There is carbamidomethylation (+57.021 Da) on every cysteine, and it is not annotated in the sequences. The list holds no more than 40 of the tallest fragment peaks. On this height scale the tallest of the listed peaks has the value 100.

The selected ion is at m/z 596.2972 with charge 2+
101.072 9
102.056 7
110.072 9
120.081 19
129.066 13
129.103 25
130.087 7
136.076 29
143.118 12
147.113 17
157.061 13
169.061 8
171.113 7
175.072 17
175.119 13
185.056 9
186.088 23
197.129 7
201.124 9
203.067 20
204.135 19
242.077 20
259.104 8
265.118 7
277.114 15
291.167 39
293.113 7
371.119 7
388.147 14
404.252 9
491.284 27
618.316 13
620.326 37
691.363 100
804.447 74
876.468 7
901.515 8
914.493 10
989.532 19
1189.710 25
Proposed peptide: N(+0.98)SGQLAESLSGK 0.95
Elemental formula: C48H82N14O21; Calculated monoisotopic mass: 1190.5779 Da; Bonds covered: 9 of 11; Protein's organism: Trypanosoma brucei; Neutral mass: 1190.580 Da; Residues the ladder does not order: N1-S2, G3-Q4
Peak annotations: 101.072 [immonium Q], 102.056 [immonium E], 129.103 [y1-H2O], 130.087 [y1-NH3], 147.113 [y1], 175.072 [a2], 185.056 [b2-H2O], 186.088 [GQ internal], 201.124 [SL internal], 203.067 [b2], 204.135 [y2], 242.077 [b3-H2O], 291.167 [y3], 371.119 [b4-NH3], 388.147 [b4], 404.252 [y4], 491.284 [y5], 620.326 [y6], 691.363 [y7], 804.447 [y8], 914.493 [y9-H2O], 989.532 [y10]

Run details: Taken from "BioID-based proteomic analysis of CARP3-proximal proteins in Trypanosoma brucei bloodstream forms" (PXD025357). In terms of species, the sample is from Trypanosoma brucei. Proteins were subjected to digestion with trypsin. The data come from Q Exactive. Peaks come from MaxQuant's processed lists, in which most multiply charged fragments are given as 1+.